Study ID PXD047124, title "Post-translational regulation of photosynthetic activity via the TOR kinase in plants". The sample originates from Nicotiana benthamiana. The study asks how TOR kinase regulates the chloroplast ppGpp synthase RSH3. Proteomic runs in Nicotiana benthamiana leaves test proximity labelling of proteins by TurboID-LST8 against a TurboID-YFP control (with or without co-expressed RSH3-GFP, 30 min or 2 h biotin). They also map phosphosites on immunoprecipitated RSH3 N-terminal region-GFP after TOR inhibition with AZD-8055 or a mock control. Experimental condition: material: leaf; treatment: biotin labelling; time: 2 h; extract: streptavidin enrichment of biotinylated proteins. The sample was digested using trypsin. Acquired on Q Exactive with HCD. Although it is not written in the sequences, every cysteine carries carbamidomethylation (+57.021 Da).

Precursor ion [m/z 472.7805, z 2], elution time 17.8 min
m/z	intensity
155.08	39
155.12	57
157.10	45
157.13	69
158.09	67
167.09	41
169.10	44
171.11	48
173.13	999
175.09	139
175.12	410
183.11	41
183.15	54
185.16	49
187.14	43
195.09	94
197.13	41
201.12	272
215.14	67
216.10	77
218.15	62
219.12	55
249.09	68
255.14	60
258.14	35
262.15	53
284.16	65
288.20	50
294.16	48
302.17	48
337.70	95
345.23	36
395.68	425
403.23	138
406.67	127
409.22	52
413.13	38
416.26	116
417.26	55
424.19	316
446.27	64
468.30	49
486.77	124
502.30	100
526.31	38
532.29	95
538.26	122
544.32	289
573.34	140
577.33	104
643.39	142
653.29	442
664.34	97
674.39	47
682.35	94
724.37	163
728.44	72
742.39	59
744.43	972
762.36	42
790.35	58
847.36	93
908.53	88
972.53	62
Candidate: TVTVQAGIR
Match probability: 99%
Competing matches: -
PTMs: none
Formula: C40H73N13O13
Monoisotopic mass: 943.5451 Da
Error: +1.4 ppm
Share of listed intensity explained: 43%
Backbone bonds with an ion: 7 of 8
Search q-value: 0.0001
Assigned peaks: 158.09 y1-NH3, 171.11 internal GI, 173.13 a2, 175.12 y1, 183.11 b2-H2O, 201.12 b2, 284.16 b3-H2O, 288.20 y2, 302.17 b3, 345.23 y3, 416.26 y4, 544.32 y5, 643.39 y6, 744.43 y7